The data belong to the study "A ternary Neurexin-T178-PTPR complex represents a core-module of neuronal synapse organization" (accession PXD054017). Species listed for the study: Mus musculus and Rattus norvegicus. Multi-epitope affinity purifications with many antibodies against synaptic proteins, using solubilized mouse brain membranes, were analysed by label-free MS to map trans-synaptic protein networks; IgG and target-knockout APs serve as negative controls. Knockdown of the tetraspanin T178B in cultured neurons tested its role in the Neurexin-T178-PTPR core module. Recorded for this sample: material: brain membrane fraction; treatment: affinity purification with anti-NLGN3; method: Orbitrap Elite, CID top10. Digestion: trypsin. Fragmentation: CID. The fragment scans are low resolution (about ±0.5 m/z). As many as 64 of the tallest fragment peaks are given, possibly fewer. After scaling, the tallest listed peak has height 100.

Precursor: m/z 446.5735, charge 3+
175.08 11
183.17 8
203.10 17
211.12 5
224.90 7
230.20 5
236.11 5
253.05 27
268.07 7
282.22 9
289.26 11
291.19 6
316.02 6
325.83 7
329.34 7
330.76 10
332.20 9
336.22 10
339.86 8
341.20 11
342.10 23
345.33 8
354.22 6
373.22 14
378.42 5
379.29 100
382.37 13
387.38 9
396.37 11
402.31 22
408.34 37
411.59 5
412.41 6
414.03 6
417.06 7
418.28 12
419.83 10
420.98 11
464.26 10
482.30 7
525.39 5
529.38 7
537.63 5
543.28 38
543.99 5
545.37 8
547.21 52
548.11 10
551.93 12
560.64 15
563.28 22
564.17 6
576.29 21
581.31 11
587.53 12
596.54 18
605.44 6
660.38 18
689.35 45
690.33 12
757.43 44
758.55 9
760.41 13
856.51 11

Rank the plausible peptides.
DHTKVPIEEAAK (near certain, 99%)

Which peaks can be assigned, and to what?
289.26 -> y3, 418.28 -> y4, 547.21 -> y5, 660.38 -> y6, 757.43 -> y7, 379.29 -> y7++, 856.51 -> y8, 543.28 -> y10++, 408.34 -> y11+++, 253.05 -> b2, 354.22 -> b3, 482.30 -> b4, 581.31 -> b5, 291.19 -> b5++, 339.86 -> b6++, 396.37 -> b7++, 525.39 -> b9++, 596.54 -> b11++, 336.22 -> b3-H2O, 464.26 -> b4-H2O, 563.28 -> b5-H2O, 387.38 -> b7-H2O++, 551.93 -> b10-H2O++, 587.53 -> b11-H2O++, 330.76 -> y6++ or b6-H2O++, 548.11 -> y5 iso1, 564.17 -> b5-H2O iso1, 758.55 -> y7 iso1

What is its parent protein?
E3 ubiquitin-protein ligase TRIM21 (Trim21, D4ACF2, Rattus norvegicus), residues 126 to 137 (shared; other genes: 1).